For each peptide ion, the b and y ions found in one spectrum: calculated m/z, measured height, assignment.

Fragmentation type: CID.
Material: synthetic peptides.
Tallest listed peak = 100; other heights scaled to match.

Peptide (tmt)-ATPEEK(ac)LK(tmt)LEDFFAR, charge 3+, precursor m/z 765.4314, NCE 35
301.207 4 b1
393.224 2 y3
402.255 7 b2
540.293 48 y4
628.350 7 b4
655.320 7 y5
684.398 1 y9(2+)
699.424 15 b8(2+)
755.966 4 b9(2+)
757.393 3 b5
769.451 2 y10(2+)
784.362 3 y6
820.487 12 b10(2+)
833.972 7 y11(2+)
878.001 100 b11(2+)
897.446 6 y7
898.493 2 y12(2+)
927.498 3 b6
947.020 29 y13(2+)
951.535 11 b12(2+)
997.543 10 y14(2+)
1025.069 9 b13(2+)
1040.583 3 b7
1060.588 11 b14(2+)
1254.704 2 y8
1367.788 1 y9

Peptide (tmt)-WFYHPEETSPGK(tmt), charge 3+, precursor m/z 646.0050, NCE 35
265.679 3 y3(2+)
376.276 9 y1
416.250 2 b1
432.224 10 b4(2+)
433.297 10 y2
480.750 2 b5(2+)
488.761 2 y7(2+)
530.350 100 y3
537.287 31 y8(2+)
545.271 28 b6(2+)
563.318 5 b2
605.817 5 y9(2+)
609.793 38 b7(2+)
617.382 26 y4
660.317 10 b8(2+)
687.349 12 y10(2+)
703.833 37 b9(2+)
718.430 22 y5
726.381 15 b3
752.359 4 b10(2+)
760.883 2 y11(2+)
780.870 2 b11(2+)
847.472 10 y6
863.440 54 b4
976.515 1 y7
1073.568 4 y8

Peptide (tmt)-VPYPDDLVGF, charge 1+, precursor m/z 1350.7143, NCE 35
426.291 1 b2
589.355 20 b3
762.367 31 y7
801.434 35 b5
916.461 89 b6
925.430 3 y8
1022.483 100 y9
1029.545 32 b7
1128.614 56 b8
1185.635 21 b9

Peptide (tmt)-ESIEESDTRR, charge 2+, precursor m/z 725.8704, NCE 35
331.220 5 y2
359.213 17 b1
382.188 2 y6(2+)
432.268 35 y3
446.245 7 b2
446.710 2 y7(2+)
503.252 1 y8(2+)
547.295 17 y4
559.329 11 b3
634.327 13 y5
638.815 50 b9(2+)
688.371 36 b4
763.369 9 y6
817.414 34 b5
892.412 1 y7
904.446 4 b6
1005.496 1 y8
1019.473 100 b7
1092.528 11 y9
1120.521 5 b8
1276.622 70 b9

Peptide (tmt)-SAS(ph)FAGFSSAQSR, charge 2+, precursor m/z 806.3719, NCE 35
262.151 2 y2
317.202 7 b1
318.159 1 y6(2+)
388.239 7 b2
390.210 2 y3
461.247 7 y4
548.279 5 y5
555.238 2 b3
612.756 1 y11(2+)
635.311 11 y6
648.274 8 y12(2+)
702.306 3 b4
773.343 100 b5
782.379 14 y7
830.365 5 b6
839.401 17 y8
910.438 11 y9
977.433 6 b7
1057.506 33 y10
1064.465 2 b8
1224.505 3 y11
1295.542 2 y12
1350.593 2 b11
1437.625 2 b12

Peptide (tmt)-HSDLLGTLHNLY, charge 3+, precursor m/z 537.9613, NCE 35
182.081 8 y1
285.148 6 b3(2+)
341.690 22 b4(2+)
380.703 1 y6(2+)
398.232 19 b5(2+)
409.208 4 y3
426.742 9 b6(2+)
454.261 2 b2
465.756 5 y8(2+)
522.298 4 y9(2+)
546.267 1 y4
569.288 4 b3
602.338 3 b9(2+)
659.351 15 y5
682.372 13 b4
715.901 100 b11(2+)
760.399 3 y6
795.456 2 b5
817.420 19 y7
930.504 2 y8

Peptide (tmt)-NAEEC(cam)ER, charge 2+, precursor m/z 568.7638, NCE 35
175.119 27 y1
297.121 1 y4(2+)
304.162 7 y2
344.213 25 b1
397.161 2 y6(2+)
415.250 22 b2
464.192 70 y3
544.293 100 b3
593.235 53 y4
673.335 95 b4
722.277 15 y5
793.315 30 y6
833.366 31 b5
962.409 77 b6